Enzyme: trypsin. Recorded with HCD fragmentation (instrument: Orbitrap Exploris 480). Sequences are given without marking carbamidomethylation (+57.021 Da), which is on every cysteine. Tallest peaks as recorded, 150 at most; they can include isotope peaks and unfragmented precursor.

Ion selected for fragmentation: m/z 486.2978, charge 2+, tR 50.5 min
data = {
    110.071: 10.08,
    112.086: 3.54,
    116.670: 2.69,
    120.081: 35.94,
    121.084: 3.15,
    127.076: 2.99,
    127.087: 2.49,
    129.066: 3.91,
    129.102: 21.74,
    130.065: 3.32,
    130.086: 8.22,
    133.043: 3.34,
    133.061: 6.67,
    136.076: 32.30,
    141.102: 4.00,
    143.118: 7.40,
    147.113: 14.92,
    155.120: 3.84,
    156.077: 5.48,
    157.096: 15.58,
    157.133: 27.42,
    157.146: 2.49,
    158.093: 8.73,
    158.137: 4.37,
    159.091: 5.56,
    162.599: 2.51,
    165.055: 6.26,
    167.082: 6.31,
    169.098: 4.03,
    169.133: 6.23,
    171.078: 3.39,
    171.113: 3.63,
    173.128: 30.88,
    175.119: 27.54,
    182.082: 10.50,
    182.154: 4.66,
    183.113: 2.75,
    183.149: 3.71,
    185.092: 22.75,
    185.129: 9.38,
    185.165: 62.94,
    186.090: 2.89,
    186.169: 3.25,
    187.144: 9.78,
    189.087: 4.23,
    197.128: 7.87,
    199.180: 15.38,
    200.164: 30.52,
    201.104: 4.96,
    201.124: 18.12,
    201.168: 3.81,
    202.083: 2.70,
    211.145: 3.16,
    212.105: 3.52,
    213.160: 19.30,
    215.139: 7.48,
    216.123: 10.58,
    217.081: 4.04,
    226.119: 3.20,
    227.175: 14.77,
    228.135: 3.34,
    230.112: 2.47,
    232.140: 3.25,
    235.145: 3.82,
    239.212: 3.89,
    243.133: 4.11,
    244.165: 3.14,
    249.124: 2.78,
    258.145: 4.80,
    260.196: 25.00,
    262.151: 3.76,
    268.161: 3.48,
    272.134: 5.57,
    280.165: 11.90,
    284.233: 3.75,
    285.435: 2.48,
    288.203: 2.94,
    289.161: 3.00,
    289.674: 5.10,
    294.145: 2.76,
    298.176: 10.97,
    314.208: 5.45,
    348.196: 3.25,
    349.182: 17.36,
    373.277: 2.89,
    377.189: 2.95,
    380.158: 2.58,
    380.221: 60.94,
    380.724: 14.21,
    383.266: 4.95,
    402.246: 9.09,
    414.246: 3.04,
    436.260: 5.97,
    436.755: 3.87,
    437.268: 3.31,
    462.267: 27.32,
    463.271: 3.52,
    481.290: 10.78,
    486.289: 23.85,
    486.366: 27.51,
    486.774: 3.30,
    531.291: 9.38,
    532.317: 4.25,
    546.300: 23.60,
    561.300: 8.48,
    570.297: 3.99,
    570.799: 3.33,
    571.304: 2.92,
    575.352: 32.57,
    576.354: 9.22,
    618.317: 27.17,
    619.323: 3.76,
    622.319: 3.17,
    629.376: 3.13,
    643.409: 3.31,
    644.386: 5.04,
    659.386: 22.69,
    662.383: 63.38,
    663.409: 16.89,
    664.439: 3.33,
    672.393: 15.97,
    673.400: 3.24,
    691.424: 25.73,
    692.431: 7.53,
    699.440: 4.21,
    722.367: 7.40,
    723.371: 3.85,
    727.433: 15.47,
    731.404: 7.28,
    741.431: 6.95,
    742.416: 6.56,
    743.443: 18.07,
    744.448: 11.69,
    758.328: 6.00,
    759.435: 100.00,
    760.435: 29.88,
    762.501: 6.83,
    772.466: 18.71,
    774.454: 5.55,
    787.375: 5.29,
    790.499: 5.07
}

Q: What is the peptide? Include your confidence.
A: VLPSLISSR
ID confidence: 99%

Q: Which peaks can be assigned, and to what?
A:
imm R-NH3	112.086
y1-NH3+	158.093
y1+	175.119
a2+	185.165
a2+ 13C	186.169
b2+	213.160
y2+	262.151
int. LPS-H2O	280.165
int. LPS	298.176
int. SLI	314.208
y3+	349.182
y7++	380.221
y7++ 13C	380.724
y4+	462.267
y4+ 13C	463.271
y5+	575.352
y5+ 13C	576.354
y6+	662.383
y7-H2O+	741.431
y7-NH3+	742.416
y7+	759.435
y7+ 13C	760.435